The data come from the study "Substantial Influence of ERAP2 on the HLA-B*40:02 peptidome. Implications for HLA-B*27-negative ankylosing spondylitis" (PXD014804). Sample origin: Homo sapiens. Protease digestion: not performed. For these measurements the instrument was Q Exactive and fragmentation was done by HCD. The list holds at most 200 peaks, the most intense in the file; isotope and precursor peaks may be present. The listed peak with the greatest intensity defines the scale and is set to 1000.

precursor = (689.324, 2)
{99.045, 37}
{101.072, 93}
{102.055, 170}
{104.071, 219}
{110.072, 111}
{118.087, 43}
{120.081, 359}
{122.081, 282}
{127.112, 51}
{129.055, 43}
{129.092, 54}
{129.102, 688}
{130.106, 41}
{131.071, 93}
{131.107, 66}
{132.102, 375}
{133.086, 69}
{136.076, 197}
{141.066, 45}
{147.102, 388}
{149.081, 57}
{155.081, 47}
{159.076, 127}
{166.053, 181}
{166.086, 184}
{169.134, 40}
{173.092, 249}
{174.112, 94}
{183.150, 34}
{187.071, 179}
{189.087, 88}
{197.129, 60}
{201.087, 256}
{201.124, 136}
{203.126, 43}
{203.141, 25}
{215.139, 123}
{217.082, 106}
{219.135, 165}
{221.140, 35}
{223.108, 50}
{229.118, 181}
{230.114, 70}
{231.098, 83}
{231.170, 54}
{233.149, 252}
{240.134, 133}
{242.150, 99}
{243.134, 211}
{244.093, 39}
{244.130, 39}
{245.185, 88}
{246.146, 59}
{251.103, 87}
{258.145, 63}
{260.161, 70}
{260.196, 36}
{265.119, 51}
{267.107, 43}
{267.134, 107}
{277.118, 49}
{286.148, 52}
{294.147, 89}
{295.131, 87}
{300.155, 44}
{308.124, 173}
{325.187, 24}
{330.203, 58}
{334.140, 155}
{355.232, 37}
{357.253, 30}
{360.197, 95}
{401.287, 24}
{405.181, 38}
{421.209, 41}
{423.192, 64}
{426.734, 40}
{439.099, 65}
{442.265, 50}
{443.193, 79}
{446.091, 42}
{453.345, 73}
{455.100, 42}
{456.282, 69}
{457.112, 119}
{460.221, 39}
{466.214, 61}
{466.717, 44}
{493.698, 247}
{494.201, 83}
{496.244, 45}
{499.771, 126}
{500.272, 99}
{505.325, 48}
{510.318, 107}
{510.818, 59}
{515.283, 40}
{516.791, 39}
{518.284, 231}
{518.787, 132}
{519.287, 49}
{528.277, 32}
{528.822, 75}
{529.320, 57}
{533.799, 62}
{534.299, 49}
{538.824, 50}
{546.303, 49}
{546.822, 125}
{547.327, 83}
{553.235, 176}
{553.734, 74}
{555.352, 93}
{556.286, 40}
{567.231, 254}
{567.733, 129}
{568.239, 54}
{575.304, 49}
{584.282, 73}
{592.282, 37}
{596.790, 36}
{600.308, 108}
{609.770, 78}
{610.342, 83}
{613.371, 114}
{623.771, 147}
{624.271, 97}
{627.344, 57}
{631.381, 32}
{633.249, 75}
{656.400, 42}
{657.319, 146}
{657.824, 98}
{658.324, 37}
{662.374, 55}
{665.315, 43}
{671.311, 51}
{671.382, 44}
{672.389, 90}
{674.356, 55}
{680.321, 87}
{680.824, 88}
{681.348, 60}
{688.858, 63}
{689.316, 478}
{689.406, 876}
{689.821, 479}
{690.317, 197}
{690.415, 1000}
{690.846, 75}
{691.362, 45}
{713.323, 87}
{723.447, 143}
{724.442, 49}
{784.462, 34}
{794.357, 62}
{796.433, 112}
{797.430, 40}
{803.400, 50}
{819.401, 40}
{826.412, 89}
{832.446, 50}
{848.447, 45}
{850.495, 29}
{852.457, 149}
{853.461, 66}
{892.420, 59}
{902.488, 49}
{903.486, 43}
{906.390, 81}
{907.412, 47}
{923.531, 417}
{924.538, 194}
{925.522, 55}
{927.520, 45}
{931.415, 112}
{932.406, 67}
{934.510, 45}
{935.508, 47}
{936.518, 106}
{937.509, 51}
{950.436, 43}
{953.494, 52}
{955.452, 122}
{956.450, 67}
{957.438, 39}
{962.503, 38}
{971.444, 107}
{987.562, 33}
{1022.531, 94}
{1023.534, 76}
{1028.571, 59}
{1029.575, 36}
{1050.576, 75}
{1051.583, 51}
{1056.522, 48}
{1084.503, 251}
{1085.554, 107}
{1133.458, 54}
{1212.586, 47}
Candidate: GEFLHELEEKM[+15.9949] [almost certain]
Formula: C60H92N14O21S
Cleavages seen: 9 of 10
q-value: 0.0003
Residues whose order the peaks leave open: G1-E2
Peaks accounted for:
y1 166.053
y2 294.147
y3 423.192
y5 665.315
y6 794.357
y7 931.415
y7++ 466.214
b2 187.071
b3 334.140
b5 584.282
b6 713.323
b7 826.412
b8 955.452
b9 1084.503
b10 1212.586
y2-NH3 277.118
y3-H2O 405.181
a2 159.076
a5 556.286
p-CH4SO++ 657.319
p-H2O++ 680.321
Imm-E 102.055
Imm-H 110.072
Imm-F 120.081
y7++ 13C 466.717
p-CH4SO++ 13C 657.824
p-CH4SO++ 13C2 658.324
p-H2O++ 13C 680.824
b8 13C 956.450